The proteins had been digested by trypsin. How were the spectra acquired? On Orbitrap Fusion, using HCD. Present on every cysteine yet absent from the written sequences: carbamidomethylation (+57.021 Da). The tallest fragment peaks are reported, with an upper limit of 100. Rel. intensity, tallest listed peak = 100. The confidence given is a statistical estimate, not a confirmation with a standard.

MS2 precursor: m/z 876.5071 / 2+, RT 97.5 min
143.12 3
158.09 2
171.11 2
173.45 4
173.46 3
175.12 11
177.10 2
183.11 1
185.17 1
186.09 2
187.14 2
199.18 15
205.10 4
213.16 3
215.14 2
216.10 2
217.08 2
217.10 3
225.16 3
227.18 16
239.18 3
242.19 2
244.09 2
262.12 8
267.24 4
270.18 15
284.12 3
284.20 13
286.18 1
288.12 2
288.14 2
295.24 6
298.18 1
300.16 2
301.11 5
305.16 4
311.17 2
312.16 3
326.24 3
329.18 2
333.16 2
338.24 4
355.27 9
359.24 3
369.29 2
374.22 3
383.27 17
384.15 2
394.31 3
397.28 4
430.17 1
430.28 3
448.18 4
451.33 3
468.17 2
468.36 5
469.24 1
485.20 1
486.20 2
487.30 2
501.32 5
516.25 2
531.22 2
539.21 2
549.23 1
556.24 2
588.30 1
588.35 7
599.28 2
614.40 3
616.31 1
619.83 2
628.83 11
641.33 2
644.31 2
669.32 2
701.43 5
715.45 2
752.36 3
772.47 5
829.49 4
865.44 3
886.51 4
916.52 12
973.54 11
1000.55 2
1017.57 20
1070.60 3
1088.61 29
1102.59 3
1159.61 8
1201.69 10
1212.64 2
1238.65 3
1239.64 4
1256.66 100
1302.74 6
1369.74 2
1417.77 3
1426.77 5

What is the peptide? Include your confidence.
LLVGIPGESNALTIAQR - high, 99%

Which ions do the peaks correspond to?
1256.66 = y12+, 383.27 = b4+, 227.18 = b2+, 270.18 = int LVG, 199.18 = a2+, 175.12 = y1+, 628.83 = y12++, 973.54 = y9+, 355.27 = a4+, 1159.61 = y11+, 588.35 = y5+, 701.43 = y6+, 1426.77 = y14+, 772.47 = y7+, 1239.64 = y12-NH3+, 886.51 = y8+, 374.22 = y3+, 1238.65 = y12-H2O+, 1102.59 = y10+, 284.12 = int PGE, 143.12 = int GI-CO, 326.24 = b3+, 213.16 = int LV, 215.14 = int LT, 487.30 = y4+, 171.11 = int GI, 556.24 = int PGESNA, 186.09 = int NA, 217.08 = int ES, 187.14 = int LT-CO, 1369.74 = y13+, 619.83 = y12-H2O++, 158.09 = y1-NH3+, 185.17 = int LV-CO, 485.20 = int PGESN, 286.18 = int ALT
Likely also present: FGGADTLATSNTIAAAIR, 2+, precursor 875.46. Ions: 205.10 = b2+, 262.12 = b3+, 333.16 = b4+, 359.24 = y3+, 430.28 = y4+, 448.18 = b5+, 501.32 = y5+, 549.23 = b6+, 614.40 = y6+, 715.45 = y7+, 829.49 = y8+, 916.52 = y9+, 1017.57 = y10+, 1088.61 = y11+, 1201.69 = y12+, 1302.74 = y13+, 1417.77 = y14+